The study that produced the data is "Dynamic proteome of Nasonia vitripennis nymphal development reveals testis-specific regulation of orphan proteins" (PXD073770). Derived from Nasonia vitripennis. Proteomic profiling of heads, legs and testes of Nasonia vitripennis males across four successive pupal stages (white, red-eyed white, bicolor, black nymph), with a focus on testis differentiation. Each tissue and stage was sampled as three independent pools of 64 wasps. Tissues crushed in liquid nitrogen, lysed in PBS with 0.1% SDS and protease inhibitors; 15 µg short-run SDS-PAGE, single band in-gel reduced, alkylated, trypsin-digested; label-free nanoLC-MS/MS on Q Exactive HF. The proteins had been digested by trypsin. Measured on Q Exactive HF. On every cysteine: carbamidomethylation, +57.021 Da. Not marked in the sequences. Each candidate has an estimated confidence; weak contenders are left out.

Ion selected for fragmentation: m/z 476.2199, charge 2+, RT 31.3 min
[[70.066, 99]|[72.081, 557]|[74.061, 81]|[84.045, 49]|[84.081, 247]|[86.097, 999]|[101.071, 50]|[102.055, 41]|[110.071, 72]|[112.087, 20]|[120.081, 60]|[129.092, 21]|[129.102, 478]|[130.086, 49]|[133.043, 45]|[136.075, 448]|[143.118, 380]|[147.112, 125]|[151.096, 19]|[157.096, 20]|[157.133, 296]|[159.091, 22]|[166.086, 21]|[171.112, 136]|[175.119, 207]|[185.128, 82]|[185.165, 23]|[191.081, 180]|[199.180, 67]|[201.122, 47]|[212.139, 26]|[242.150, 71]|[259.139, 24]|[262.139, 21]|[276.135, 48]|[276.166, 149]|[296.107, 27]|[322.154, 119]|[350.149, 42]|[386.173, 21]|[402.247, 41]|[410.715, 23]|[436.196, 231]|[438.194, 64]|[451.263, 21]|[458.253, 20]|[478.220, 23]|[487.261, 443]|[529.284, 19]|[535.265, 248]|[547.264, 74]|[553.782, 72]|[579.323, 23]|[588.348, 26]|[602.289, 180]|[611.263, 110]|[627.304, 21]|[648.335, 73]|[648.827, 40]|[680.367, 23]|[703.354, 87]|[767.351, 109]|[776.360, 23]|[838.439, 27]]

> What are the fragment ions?
175.119 [y1] | 276.166 [y2] | 487.261 [y4] | 602.289 [y5] | 350.149 [b2] | 259.139 [y2-NH3] | 386.173 [y6-NH3(2+)] | 322.154 [a2] | 70.066 [imm P] | 74.061 [imm T] | 112.087 [imm R-NH3] | 136.075 [imm Y] | 159.091 [imm W]

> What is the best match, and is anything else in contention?
1) YWDPNTR (confidence 95%)

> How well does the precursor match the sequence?
The error is +0.6 ppm, given a calculated m/z of 476.2196.